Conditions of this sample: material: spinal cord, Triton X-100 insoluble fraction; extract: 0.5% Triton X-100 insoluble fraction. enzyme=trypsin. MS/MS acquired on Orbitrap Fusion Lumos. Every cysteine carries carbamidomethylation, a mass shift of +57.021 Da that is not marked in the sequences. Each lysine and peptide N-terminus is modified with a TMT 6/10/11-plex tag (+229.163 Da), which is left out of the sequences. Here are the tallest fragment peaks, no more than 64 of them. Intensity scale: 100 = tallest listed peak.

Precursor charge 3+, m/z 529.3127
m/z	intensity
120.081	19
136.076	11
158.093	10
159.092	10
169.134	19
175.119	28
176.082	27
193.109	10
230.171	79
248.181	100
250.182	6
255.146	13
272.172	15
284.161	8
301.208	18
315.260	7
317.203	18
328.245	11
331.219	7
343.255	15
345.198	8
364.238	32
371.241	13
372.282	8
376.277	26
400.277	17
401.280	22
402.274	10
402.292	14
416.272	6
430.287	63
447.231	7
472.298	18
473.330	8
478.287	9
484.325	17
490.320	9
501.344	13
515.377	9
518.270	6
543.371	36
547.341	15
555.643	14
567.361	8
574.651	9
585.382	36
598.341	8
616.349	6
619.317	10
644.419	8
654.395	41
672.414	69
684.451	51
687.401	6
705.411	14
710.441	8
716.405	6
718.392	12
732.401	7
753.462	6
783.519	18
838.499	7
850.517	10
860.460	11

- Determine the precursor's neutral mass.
  First m/z − 1.00728, then × 3: 1584.916 Da.

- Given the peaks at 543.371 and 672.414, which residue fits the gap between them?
  The spacing of 129.043 matches glutamate (E), whose residue mass is 129.043.

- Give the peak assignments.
  158.093 is y1-NH3, 175.119 is y1, 230.171 is tag ion, 255.146 is y2-NH3, 272.172 is y2, 284.161 is int. PVS, 317.203 is b1, 371.241 is y3, 402.292 is a2, 430.287 is b2, 447.231 is int. VSM(+15.99)I, 484.325 is y4, 515.377 is a3, 543.371 is b3, 567.361 is y5-CH4SO, 644.419 is a4, 654.395 is y6-CH4SO, 672.414 is b4, 718.392 is y6, 753.462 is y7-CH4SO, 850.517 is y8-CH4SO

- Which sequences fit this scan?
  SLIEPVSM(+15.99)IVPR
ID confidence: 0.99